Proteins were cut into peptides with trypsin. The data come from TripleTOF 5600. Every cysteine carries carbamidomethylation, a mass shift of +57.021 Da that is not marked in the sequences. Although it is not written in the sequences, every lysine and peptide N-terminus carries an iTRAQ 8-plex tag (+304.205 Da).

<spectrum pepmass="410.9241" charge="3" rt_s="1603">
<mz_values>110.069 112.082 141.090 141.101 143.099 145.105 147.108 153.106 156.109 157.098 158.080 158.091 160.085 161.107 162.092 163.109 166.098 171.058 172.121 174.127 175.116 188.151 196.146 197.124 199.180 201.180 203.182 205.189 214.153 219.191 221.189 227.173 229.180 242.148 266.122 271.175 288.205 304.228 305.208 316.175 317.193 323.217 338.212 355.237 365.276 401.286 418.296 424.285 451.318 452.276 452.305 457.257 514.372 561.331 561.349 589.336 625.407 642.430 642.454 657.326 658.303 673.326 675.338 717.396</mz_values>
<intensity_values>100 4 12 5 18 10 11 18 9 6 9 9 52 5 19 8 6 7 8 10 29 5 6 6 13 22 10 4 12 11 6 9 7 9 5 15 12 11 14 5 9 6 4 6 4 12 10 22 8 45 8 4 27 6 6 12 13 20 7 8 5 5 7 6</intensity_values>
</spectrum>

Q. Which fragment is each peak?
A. 175.116 y1 | 288.205 y2 | 401.286 y3 | 514.372 y4 | 642.430 y5 | 452.276 b1 | 589.336 b2 | 717.396 b3 | 158.091 y1-NH3 | 271.175 y2-NH3 | 625.407 y5-NH3 | 424.285 a1 | 561.349 a2 | 199.180 int LI-CO | 214.153 int QL-CO | 227.173 int LI | 242.148 int QL | 266.122 int HQ | 110.069 Imm-H

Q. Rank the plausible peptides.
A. FHQLILR (confidence 0.99)